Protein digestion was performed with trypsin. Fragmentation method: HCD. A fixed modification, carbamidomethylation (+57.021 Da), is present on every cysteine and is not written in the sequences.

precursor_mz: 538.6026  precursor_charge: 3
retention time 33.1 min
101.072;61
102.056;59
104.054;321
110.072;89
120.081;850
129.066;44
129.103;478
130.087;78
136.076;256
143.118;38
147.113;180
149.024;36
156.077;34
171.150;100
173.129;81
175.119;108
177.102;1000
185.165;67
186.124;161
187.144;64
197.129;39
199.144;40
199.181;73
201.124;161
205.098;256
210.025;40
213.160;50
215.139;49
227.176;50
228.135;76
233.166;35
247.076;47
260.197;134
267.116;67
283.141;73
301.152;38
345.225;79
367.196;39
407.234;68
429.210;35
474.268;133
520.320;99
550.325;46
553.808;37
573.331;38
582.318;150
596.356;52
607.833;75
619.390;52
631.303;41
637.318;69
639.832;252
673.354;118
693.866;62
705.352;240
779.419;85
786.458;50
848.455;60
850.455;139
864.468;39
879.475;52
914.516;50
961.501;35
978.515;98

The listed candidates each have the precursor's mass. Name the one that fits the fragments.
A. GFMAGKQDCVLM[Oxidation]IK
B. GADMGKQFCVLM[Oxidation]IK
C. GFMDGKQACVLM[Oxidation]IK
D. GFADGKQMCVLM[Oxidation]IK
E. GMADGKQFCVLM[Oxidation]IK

It's C: GFMDGKQACVLM[Oxidation]IK. Matched b and y fragment ions: 9 for A, 7 for B, 13 for C, 8 for D and 6 for E.

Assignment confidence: very strong
Peak labels: 147.113 y1, 260.197 y2, 407.234 y3, 520.320 y4, 619.390 y5, 779.419 y6, 850.455 y7, 978.515 y8, 553.808 y9(2+), 582.318 y10(2+), 639.832 y11(2+), 705.352 y12(2+), 205.098 b2, 129.103 y1-18, 130.087 y1-17, 786.458 y7-64, 914.516 y8-64, 607.833 y11-64(2+), 673.354 y12-64(2+), 177.102 a2, 185.165 internal-VL-28, 186.124 internal-GK, 213.160 internal-VL, 247.076 internal-MD, 301.152 internal-DGK, 429.210 internal-DGKQ, 101.072 immonium Q, 104.054 immonium M, 120.081 immonium F